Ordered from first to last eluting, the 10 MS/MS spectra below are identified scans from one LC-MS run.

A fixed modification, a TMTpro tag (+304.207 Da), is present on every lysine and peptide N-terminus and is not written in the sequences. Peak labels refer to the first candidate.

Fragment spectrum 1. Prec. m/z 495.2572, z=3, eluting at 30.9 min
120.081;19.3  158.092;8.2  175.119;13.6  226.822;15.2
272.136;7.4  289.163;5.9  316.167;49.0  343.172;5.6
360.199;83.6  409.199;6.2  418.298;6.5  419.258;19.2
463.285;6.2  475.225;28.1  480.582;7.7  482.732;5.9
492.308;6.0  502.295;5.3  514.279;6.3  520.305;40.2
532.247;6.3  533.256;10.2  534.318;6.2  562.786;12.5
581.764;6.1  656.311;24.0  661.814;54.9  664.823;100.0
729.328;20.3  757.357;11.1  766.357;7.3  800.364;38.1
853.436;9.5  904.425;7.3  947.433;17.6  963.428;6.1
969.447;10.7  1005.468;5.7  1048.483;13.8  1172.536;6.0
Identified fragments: 175.119 -> y1 +R, 289.163 -> y3 +GG, 360.199 -> y4 +A, 475.225 -> y5 +D, 316.167 -> y6++ +R, 409.199 -> y8++ +AD, 482.732 -> y9++ +F, 533.256 -> y10++ +T, 419.258 -> b1 +N, 520.305 -> b2 +T, 853.436 -> b5 +FAD, 562.786 -> b7++ +RD, 158.092 -> y1-NH3, 272.136 -> y3-NH3, 343.172 -> y4-NH3, 729.328 -> y7-NH3, 800.364 -> y8-NH3, 947.433 -> y9-NH3, 1048.483 -> y10-NH3, 502.295 -> b2-H2O, 492.308 -> a2, 120.081 -> F immonium
Best match: NTFADRDAGGR (prob. 99%)
Modifications: only the fixed ones
Elemental formula: C55[13C]7H99N19[15N]2O21
Precursor mass error: -0.2 ppm
Bonds covered: 8 of 10
Residues the ladder does not order: A4-D5

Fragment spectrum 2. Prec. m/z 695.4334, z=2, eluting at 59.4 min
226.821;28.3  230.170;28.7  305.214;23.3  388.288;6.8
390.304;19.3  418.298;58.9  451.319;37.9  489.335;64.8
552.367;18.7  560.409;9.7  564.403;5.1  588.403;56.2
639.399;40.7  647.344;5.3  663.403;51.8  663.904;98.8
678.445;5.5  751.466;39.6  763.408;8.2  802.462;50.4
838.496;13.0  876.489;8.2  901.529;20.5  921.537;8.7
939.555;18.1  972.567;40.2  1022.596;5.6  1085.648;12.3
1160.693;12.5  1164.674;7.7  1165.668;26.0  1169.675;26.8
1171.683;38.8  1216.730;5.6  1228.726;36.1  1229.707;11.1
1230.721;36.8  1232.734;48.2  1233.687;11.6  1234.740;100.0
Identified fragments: 451.319 -> y1 +K, 552.367 -> y2 +T, 639.399 -> y3 +S, 802.462 -> y4 +Y, 901.529 -> y5 +V, 972.567 -> y6 +A, 418.298 -> b1 +L, 489.335 -> b2 +A, 588.403 -> b3 +V, 751.466 -> b4 +Y, 838.496 -> b5 +S, 939.555 -> b6 +T, 921.537 -> b6-H2O, 390.304 -> a1, 560.409 -> a3, 305.214 -> tag ion
Best match: LAVYSTK (prob. 99%)
Modifications: only the fixed ones
Elemental formula: C52[13C]14H110N10[15N]4O17
Precursor mass error: -0.1 ppm
Bonds covered: 6 of 6
Residues the ladder does not order: none

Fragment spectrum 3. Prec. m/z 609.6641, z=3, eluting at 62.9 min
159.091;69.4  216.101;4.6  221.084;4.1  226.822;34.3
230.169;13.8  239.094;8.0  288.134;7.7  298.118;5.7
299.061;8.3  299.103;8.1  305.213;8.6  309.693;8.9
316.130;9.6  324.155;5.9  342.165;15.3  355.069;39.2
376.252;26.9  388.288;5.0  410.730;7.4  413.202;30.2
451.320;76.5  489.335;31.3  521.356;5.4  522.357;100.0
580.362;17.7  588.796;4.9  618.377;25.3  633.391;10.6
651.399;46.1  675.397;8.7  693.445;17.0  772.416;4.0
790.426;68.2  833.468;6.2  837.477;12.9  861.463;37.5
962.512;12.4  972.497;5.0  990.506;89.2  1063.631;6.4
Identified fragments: 451.320 -> y1 +K, 522.357 -> y2 +A, 651.399 -> y3 +E, 837.477 -> y4 +W, 376.252 -> b1 +A, 489.335 -> b2 +L, 618.377 -> b3 +E, 675.397 -> b4 +G, 790.426 -> b5 +D, 861.463 -> b6 +A, 990.506 -> b7 +E, 633.391 -> y3-H2O, 410.730 -> y4-NH3++, 772.416 -> b5-H2O, 972.497 -> b7-H2O, 833.468 -> a6, 962.512 -> a7, 288.134 -> int EW-CO, 298.118 -> int EW-H2O, 316.130 -> int EW, 159.091 -> W immonium, 305.213 -> tag ion
Best match: ALEGDAEWEAK (prob. 99%)
Modifications: only the fixed ones
Elemental formula: C69[13C]14H129N15[15N]4O26
Precursor mass error: -0.1 ppm
Bonds covered: 10 of 10
Residues the ladder does not order: none

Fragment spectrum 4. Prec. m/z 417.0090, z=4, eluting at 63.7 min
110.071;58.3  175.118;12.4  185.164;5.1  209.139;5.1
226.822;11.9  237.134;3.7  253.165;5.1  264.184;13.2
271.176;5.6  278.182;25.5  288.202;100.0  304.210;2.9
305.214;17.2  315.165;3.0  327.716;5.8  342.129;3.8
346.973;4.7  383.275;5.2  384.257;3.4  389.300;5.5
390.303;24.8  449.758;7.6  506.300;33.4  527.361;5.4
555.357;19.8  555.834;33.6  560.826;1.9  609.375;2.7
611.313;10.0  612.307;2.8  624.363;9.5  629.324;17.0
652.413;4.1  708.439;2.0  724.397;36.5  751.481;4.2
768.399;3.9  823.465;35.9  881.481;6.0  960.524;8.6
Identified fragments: 175.118 -> y1 +R, 288.202 -> y2 +L, 629.324 -> y5 +PED, 315.165 -> y5++, 449.758 -> y7++ +LR, 506.300 -> y8++ +L, 555.834 -> y9++ +V, 624.363 -> y10++ +H, 555.357 -> b2 +LH, 278.182 -> b2++, 327.716 -> b3++ +V, 384.257 -> b4++ +L, 271.176 -> y2-NH3, 611.313 -> y5-H2O, 768.399 -> y6-NH3, 881.481 -> y7-NH3, 390.303 -> a1, 527.361 -> a2, 209.139 -> int HV-CO, 237.134 -> int HV, 342.129 -> int PED, 383.275 -> int LLR, 110.071 -> H immonium, 305.214 -> tag ion
Best match: LHVLLRPEDLR (prob. 99%)
Modifications: only the fixed ones
Elemental formula: C69[13C]7H130N20[15N]2O19
Precursor mass error: +0.6 ppm
Bonds covered: 7 of 10
Residues the ladder does not order: L5-R6, P7-D9

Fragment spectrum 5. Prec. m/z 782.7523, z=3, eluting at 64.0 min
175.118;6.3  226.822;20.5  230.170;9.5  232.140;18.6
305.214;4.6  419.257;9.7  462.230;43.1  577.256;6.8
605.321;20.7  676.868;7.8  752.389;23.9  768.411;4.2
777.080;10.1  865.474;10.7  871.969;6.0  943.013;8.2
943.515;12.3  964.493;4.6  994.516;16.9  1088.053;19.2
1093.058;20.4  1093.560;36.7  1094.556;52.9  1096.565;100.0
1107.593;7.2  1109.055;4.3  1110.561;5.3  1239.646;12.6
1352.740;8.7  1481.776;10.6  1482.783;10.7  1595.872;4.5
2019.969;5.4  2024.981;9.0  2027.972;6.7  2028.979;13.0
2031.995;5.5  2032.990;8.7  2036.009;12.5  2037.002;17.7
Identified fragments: 175.118 -> y1 +R, 232.140 -> y2 +G, 462.230 -> y4 +TE, 577.256 -> y5 +D, 1239.646 -> y8 +TEK, 1352.740 -> y9 +I, 676.868 -> y9++, 1481.776 -> y10 +E, 964.493 -> y14++, 419.257 -> b1 +N, 605.321 -> b3 +GE, 752.389 -> b4 +F, 865.474 -> b5 +I, 994.516 -> b6 +E, 1107.593 -> b7 +I, 943.013 -> b11++, 777.080 -> precursor-NH3+++, 305.214 -> tag ion, 943.515 -> b11++ M+1, 1482.783 -> y10 M+1
Best match: NGEFIEITEKDTEGR (prob. 99%)
Modifications: only the fixed ones
Elemental formula: C89[13C]14H166N22[15N]4O35
Precursor mass error: -0.4 ppm
Bonds covered: 10 of 14
Residues the ladder does not order: G2-E3, T8-K10, T12-E13

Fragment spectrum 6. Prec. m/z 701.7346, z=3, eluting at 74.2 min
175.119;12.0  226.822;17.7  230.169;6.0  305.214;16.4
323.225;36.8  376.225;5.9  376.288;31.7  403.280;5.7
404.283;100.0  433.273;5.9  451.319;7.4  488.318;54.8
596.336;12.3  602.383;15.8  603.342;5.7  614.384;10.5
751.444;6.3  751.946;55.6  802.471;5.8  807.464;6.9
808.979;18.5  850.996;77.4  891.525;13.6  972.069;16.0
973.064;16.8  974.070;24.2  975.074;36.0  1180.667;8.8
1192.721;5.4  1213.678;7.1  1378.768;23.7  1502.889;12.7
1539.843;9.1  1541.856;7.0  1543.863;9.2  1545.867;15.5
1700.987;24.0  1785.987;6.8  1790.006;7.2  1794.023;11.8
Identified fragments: 451.319 -> y1 +K, 614.384 -> y2 +Y, 751.444 -> y3 +H, 376.225 -> y3++, 433.273 -> b1 +Q, 596.336 -> b2 +Y, 305.214 -> tag ion
Best match: QYPLQLTGFHYK (prob. 90%)
Modifications: only the fixed ones
Elemental formula: C88[13C]14H153N19[15N]4O24
Precursor mass error: +0.5 ppm
Bonds covered: 5 of 11
Residues the ladder does not order: P3-F9

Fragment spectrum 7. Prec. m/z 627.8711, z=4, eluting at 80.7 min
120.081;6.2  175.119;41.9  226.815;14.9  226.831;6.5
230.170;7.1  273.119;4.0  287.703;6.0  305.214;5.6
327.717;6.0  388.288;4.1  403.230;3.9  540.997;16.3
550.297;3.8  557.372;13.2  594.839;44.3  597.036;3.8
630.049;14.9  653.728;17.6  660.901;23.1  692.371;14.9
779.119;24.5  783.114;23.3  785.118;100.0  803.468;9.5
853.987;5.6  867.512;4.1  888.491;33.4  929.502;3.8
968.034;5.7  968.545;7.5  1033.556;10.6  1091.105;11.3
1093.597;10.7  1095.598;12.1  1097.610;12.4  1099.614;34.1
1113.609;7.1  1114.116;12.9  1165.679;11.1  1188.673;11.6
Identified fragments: 175.119 -> y1 +R, 403.230 -> y3 +LD, 550.297 -> y4 +F, 692.371 -> y6 +AA, 888.491 -> y8 +PV, 660.901 -> y9++ +K, 803.468 -> y12++ +GLD, 853.987 -> y13++ +T, 968.034 -> y15++ +PM, 287.703 -> b2++ +LR, 1188.673 -> b8, 594.839 -> b8++, 540.997 -> b9+++ +K, 630.049 -> b12+++ +PVA, 653.728 -> b13+++ +A, 273.119 -> y2-NH3, 557.372 -> b2-NH3, 327.717 -> b3-NH3++, 120.081 -> F immonium, 305.214 -> tag ion
Best match: LRPMTGLDKPVAAFLDR (prob. 99%)
Modifications: only the fixed ones
Elemental formula: C101[13C]14H192N26[15N]4O29S
Precursor mass error: +0.4 ppm
Bonds covered: 10 of 16
Residues the ladder does not order: L1-R2, P3-M4, G6-D8, P10-V11, L15-D16

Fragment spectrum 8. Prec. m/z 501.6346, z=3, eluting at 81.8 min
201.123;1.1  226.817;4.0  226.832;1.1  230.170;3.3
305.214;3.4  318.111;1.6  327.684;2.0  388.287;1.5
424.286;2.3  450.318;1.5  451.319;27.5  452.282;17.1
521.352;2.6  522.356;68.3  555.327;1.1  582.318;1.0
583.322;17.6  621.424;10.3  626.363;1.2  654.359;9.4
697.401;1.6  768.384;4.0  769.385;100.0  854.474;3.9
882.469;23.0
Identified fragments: 451.319 -> y1 +K, 522.356 -> y2 +A, 621.424 -> y3 +V, 452.282 -> b1 +F, 583.322 -> b2 +M, 654.359 -> b3 +A, 769.385 -> b4 +D, 882.469 -> b5 +L, 424.286 -> a1, 555.327 -> a2, 626.363 -> a3, 854.474 -> a5, 318.111 -> int MAD, 305.214 -> tag ion
Best match: FMADLVAK (prob. 99%)
Modifications: only the fixed ones
Elemental formula: C57[13C]14H117N11[15N]4O17S
Precursor mass error: -0.3 ppm
Bonds covered: 7 of 7
Residues the ladder does not order: none

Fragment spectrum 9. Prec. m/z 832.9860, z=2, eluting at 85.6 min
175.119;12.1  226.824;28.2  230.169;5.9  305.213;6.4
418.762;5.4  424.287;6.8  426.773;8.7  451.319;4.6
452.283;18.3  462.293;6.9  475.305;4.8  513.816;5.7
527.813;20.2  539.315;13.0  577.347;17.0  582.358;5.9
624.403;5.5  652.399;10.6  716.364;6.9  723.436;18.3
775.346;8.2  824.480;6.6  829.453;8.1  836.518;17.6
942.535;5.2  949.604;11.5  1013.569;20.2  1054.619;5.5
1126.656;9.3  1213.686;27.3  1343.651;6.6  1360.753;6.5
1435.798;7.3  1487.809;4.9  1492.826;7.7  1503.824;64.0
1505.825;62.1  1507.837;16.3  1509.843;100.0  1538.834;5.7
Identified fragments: 175.119 -> y1 +R, 716.364 -> y6, 829.453 -> y7 +L, 942.535 -> y8 +L, 1013.569 -> y9 +A, 1126.656 -> y10 +I, 1213.686 -> y11 +S, 452.283 -> b1 +F, 539.315 -> b2 +S, 652.399 -> b3 +I, 723.436 -> b4 +A, 836.518 -> b5 +L, 949.604 -> b6 +L, 424.287 -> a1, 624.403 -> a3, 824.480 -> precursor-NH3++, 305.213 -> tag ion
Best match: FSIALLNQAVER (prob. 99%)
Modifications: only the fixed ones
Elemental formula: C69[13C]7H126N18[15N]2O21
Precursor mass error: -0.4 ppm
Bonds covered: 7 of 11
Residues the ladder does not order: N7-E11

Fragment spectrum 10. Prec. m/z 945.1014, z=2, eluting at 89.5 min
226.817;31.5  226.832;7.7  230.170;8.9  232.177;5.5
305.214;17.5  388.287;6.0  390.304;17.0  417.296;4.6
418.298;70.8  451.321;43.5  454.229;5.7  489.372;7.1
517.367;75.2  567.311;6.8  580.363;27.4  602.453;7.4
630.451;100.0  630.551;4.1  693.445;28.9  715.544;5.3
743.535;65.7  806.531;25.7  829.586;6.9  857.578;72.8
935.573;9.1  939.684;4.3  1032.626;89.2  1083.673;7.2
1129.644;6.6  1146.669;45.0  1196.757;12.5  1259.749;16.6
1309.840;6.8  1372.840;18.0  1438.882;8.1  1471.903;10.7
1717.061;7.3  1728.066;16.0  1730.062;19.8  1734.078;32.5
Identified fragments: 451.321 -> y1 +K, 580.363 -> y2 +E, 693.445 -> y3 +L, 806.531 -> y4 +L, 935.573 -> y5 +E, 1032.626 -> y6 +P, 1146.669 -> y7 +N, 1259.749 -> y8 +I, 1372.840 -> y9 +L, 1471.903 -> y10 +V, 418.298 -> b1 +L, 517.367 -> b2 +V, 630.451 -> b3 +L, 743.535 -> b4 +I, 857.578 -> b5 +N, 1083.673 -> b7 +PE, 1196.757 -> b8 +L, 1309.840 -> b9 +L, 1438.882 -> b10 +E, 1129.644 -> y7-NH3, 390.304 -> a1, 489.372 -> a2, 602.453 -> a3, 715.544 -> a4, 829.586 -> a5, 454.229 -> int INPE, 305.214 -> tag ion
Best match: LVLINPELLEK (prob. 99%)
Modifications: only the fixed ones
Elemental formula: C76[13C]14H155N15[15N]4O23
Precursor mass error: -0.6 ppm
Bonds covered: 10 of 10
Residues the ladder does not order: none

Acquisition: Enzyme used for proteolysis: trypsin. MS instrument: Orbitrap Fusion Lumos.